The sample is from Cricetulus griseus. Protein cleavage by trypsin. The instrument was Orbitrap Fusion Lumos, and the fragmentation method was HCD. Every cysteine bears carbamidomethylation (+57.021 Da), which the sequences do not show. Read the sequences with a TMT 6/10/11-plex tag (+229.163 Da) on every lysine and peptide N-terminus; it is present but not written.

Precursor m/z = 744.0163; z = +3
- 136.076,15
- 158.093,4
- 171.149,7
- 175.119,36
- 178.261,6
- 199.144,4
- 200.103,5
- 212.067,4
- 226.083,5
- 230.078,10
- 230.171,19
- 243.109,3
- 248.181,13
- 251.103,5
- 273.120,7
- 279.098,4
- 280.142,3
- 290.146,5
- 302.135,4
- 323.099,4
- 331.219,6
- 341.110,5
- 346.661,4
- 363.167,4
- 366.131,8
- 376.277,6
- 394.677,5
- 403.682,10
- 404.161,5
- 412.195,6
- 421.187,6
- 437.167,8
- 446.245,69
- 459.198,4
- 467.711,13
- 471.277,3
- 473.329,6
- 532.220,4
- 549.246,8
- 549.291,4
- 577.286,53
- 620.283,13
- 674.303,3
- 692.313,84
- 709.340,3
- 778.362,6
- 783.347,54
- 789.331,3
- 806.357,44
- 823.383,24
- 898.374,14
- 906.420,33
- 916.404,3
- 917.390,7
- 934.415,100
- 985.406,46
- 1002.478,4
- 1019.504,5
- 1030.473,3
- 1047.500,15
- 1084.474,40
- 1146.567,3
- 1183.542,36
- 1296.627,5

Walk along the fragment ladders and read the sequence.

The precursor is at m/z 744.0163, its charge is 3+, and its neutral mass is 2229.027 Da.

The y series is read from the C-terminus and starts from water plus a proton (19.018):
y1 175.119: +156.101 = R
y2 290.146: +115.027 = D
y3 421.187: +131.041 = M
y4 549.246: +128.059 = Q
y5 620.283: +71.037 = A
y6 783.347: +163.064 = Y
y7 898.374: +115.027 = D
y8 985.406: +87.032 = S
y9 1084.474: +99.068 = V
y10 1183.542: +99.068 = V
y11 1296.627: +113.085 = L/I
The gap from the last y ion to the whole peptide (MH+) is 933.41, which corresponds to an unread stretch

b series | from N-terminus | start H+ (1.007):
b1 331.219: +330.212 = T with the terminal +229.16
b2 446.245: +115.026 = D
b3 577.286: +131.041 = M
b4 692.313: +115.027 = D
b5 806.357: +114.044 = N
b6 934.415: +128.058 = Q
b7 1047.500: +113.085 = L/I
b8 1146.567: +99.067 = V

Match = TDMDNQIVVSDYAQMDR, mass (calc.) = 2229.024 Da. The steps do not tell L from I, so the letters chosen there are not shown by the ladders.

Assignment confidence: almost certain, 99%
Peak labels: y1 175.119, y2 290.146, y3 421.187, y4 549.246, y5 620.283, y6 783.347, y7 898.374, y8 985.406, y9 1084.474, y10 1183.542, y11 1296.627, b1 331.219, b2 446.245, b3 577.286, b4 692.313, b5 806.357, b6 934.415, b7 1047.500, b8 1146.567, y1-NH3 158.093, y2-NH3 273.120, y3-NH3 404.161, y4-NH3 532.220, y5-NH3++ 302.135, b4-H2O 674.303, b5-NH3 789.331, b6-H2O 916.404, b6-NH3 917.390, b7-NH3 1030.473, a3 549.291, a5 778.362, a6 906.420, a7 1019.504, int(VV-CO) 171.149, int(VV) 199.144, int(AQ) 200.103, int(DN) 230.078, int(NQ) 243.109, int(DY-CO) 251.103, int(DY) 279.098, int(YAQ) 363.167, int(SDY) 366.131, int(SDYA) 437.167, imm(Y) 136.076, intact tag 230.171